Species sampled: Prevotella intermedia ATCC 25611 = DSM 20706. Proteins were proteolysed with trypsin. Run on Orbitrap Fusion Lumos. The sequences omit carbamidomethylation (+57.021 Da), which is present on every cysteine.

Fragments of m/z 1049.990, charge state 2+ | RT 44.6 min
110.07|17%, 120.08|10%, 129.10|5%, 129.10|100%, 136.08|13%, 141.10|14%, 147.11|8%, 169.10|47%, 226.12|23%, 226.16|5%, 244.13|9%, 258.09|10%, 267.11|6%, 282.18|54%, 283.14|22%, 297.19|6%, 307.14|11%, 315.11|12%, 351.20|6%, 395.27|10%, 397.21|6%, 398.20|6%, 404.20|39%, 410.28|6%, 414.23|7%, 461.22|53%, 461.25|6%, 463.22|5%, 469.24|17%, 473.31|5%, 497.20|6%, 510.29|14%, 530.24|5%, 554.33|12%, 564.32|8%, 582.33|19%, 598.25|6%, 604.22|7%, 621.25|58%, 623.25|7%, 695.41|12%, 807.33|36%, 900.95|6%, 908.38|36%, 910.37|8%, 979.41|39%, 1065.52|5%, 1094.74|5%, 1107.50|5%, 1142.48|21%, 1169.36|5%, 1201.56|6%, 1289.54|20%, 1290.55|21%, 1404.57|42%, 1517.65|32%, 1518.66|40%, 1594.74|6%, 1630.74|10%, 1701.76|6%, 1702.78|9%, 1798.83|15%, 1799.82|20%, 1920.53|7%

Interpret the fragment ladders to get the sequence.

Given a precursor m/z of 1049.990 and a charge of 2+, the neutral mass equals 2097.965 Da.

y series, read from the C-terminus, starting from water plus a proton (19.018):
y1 147.11: +128.09 = K
y2 307.14: +160.03 = C(+57.02)
y3 404.20: +97.06 = P
y4 461.22: +57.02 = G
y5 621.25: +160.03 = C(+57.02)
y6 807.33: +186.08 = W
y7 908.38: +101.05 = T
y8 979.41: +71.03 = A
y9 1142.48: +163.07 = Y
y10 1289.54: +147.06 = F
y11 1404.57: +115.03 = D
y12 1517.65: +113.08 = L/I
y13 1630.74: +113.09 = L/I
y14 1701.76: +71.02 = A
y15 1798.83: +97.07 = P
From the final y ion to the full peptide (MH+): 300.14 = a gap, left open

b fragments, read from the N-terminus, starting with one proton (1.007):
b? 398.20: +397.19 = a gap, left open
b? 469.24: +71.04 = A
b? 582.33: +113.09 = L/I
b? 695.41: +113.08 = L/I

That gives <300.14>PALLDFYATWCGPCK; these steps do not settle the rest. Leu and Ile weigh the same, so both are written L.

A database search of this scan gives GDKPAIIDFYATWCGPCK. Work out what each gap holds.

- GDK: calculated 300.143, observed 300.14
The peptide's calculated mass is 2097.965 Da.

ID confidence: very strong, 99%
Fragment annotation: 129.10 (y1-H2O), 621.25 (y5), 282.18 (internal-PAI), 461.22 (y4), 169.10 (internal-PA), 1404.57 (y11), 1518.66 (y12+i), 404.20 (y3), 979.41 (y8), 908.38 (y7), 807.33 (y6), 1517.65 (y12), 283.14 (b3-H2O), 1142.48 (y9), 1290.55 (y10+i), 1289.54 (y10), 1799.82 (y15+i), 582.33 (b6), 469.24 (b5), 1798.83 (y15), 141.10 (internal-PA-CO), 510.29 (internal-PAIID), 136.08 (imm(Y)), 554.33 (a6), 315.11 (internal-CGP), 695.41 (b7), 307.14 (y2), 120.08 (imm(F)), 1630.74 (y13), 258.09 (internal-PC), 395.27 (internal-PAII), 1702.78 (y14+i), 244.13 (internal-DK), 147.11 (y1), 564.32 (b6-H2O), 604.22 (y5-NH3), 410.28 (internal-KPAI), 398.20 (b4), 1701.76 (y14), 497.20 (internal-DFYA), 297.19 (internal-KPA), 226.16 (internal-KP)